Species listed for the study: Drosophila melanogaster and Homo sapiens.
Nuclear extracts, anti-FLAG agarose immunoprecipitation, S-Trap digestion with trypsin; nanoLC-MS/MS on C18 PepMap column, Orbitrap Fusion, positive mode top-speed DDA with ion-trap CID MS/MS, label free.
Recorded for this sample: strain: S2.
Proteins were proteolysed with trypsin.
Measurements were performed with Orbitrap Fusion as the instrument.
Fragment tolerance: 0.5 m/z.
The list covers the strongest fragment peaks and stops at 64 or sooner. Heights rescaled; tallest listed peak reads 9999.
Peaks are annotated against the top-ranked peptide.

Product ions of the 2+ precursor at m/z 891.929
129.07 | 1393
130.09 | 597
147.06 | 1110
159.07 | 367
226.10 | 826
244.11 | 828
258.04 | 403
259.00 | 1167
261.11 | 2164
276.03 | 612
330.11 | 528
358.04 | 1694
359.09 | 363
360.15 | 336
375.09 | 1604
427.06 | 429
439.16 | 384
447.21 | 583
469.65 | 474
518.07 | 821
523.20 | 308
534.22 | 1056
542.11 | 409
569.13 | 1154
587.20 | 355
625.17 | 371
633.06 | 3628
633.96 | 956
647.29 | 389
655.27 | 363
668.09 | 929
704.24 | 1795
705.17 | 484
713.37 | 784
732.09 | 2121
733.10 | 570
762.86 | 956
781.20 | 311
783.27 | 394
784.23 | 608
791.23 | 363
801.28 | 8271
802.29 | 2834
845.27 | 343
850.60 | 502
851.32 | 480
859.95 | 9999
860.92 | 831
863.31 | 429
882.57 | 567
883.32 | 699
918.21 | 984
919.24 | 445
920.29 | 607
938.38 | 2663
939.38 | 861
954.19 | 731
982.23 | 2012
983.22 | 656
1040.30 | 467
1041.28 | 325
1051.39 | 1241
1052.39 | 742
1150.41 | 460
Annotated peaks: 147.06 y1 +K, 261.11 y2 +N, 447.21 y4 +SV, 534.22 y5 +S, 647.29 y6 +L, 704.24 y7 +G, 801.28 y8 +P, 938.38 y9 +H, 469.65 y9 2+, 1051.39 y10 +L, 1150.41 y11 +V, 713.37 y13 2+ +C[Carbamidomethyl]D, 762.86 y14 2+ +V, 259.00 b2 +[Gln->pyro-Glu]-QM[Oxidation], 358.04 b3 +V, 518.07 b4 +C[Carbamidomethyl], 633.06 b5 +D, 732.09 b6 +V, 845.27 b7 +L, 982.23 b8 +H, 129.07 y1-H2O, 244.11 y2-NH3, 783.27 y8-H2O, 784.23 y8-NH3, 920.29 y9-H2O, 330.11 a3, 359.09 b3 iso1, 633.96 b5 iso1, 705.17 y7 iso1, 733.10 b6 iso1, 802.29 y8 iso1, 939.38 y9 iso1, 983.22 b8 iso1, 1052.39 y10 iso1
Call: [Gln->pyro-Glu]-QM[Oxidation]VC[Carbamidomethyl]DVLHPGLSSVNK (confident)
PTMs: cyclisation to pyroglutamate on the N-terminus, oxidation on M2 and carbamidomethylation on C4
Molecular formula: C75H123N21O25S2
Calculated monoisotopic mass: 1781.8440 Da
Explained intensity: 63%
Protein match: 40S ribosomal protein S24 (RpS24, Q9W229)
Residues: 23-38
Species: Drosophila melanogaster
Measured neutral mass: 1781.843 Da
Order not shown by the fragments: Q1-M2, S13-V14